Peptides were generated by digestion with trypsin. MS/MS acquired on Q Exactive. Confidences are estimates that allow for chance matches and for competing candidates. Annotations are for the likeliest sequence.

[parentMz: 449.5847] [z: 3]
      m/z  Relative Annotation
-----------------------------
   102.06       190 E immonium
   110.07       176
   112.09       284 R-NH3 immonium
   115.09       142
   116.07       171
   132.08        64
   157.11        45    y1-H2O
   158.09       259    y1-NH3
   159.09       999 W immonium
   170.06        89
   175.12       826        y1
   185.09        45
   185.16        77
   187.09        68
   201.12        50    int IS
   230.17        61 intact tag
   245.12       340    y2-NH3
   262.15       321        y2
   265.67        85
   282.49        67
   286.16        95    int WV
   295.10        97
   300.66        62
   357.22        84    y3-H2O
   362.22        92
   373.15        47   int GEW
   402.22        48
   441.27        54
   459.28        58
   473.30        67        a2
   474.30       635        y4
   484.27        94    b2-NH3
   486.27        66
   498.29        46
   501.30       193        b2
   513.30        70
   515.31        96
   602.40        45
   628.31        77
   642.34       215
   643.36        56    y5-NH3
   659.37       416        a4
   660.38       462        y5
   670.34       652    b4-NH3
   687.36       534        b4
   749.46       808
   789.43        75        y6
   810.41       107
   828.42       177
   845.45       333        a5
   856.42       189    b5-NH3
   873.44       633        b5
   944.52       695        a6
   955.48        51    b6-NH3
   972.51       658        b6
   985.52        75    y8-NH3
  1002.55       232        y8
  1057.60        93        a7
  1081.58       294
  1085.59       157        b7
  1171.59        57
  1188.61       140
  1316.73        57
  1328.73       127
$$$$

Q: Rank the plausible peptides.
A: [TMT6plex]-DRGEWVISR
Probability: 0.99
Also possible: nothing close

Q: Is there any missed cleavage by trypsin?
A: Number missed: 1, directly after R2.